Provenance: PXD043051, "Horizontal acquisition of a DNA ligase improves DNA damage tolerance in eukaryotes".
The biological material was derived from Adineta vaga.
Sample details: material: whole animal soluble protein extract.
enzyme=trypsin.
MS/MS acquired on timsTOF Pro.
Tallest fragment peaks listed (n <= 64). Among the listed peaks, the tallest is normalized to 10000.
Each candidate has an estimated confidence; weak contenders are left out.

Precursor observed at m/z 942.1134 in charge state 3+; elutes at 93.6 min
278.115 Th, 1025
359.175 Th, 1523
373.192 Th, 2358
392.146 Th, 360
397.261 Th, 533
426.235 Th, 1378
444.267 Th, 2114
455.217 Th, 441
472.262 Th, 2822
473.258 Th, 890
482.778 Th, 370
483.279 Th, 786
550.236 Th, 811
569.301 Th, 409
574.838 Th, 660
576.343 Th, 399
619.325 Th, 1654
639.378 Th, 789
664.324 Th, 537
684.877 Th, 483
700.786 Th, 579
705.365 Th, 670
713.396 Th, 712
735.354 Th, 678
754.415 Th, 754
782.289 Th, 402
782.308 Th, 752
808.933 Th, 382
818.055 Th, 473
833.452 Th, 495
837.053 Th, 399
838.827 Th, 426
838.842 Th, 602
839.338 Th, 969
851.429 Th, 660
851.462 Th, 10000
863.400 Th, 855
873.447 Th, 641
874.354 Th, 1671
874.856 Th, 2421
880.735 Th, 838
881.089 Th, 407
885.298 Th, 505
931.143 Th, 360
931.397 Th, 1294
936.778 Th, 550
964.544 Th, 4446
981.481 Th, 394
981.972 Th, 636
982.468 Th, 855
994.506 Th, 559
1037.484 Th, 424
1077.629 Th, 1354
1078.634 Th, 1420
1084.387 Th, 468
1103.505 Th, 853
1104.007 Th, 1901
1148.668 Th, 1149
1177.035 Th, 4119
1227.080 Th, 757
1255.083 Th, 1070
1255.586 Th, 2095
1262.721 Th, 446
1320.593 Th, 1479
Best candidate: AIMGVFDEGC[+57.0215]MGMYNAIIPDELLHK (secure)
Modified residues: carbamidomethylation on C10
Theoretical neutral mass: 2823.3104 Da
Error: +2.8 ppm
Explained intensity: 68%
Backbone bonds with an ion: 15 of 24
Order taken from the database: A1-I2, D7-E8, G9-M13, E21-L22, L23-K25
Peak identities:
278.12  internal YN
373.19  b4
392.15  internal FDE
397.26  y3
426.24  y7^2+
444.27  a5
455.22  internal IPDE
472.26  b5
482.78  y8^2+
574.84  y10^2+
619.33  b6
639.38  y5
713.40  y12^2+
754.42  y6
833.45  y7-H2O
837.05  y22^3+
851.46  y7
863.40  b8
880.74  y23^3+
964.54  y8
981.48  y17^2+
1037.48  y18-NH3^2+
1077.63  y9
1078.63  y9 isotope
1103.51  y19^2+
1104.01  y19^2+ isotope
1148.67  y10
1177.04  y20^2+
1255.08  y22^2+
1255.59  y22^2+ isotope
1262.72  y11
1320.59  y23^2+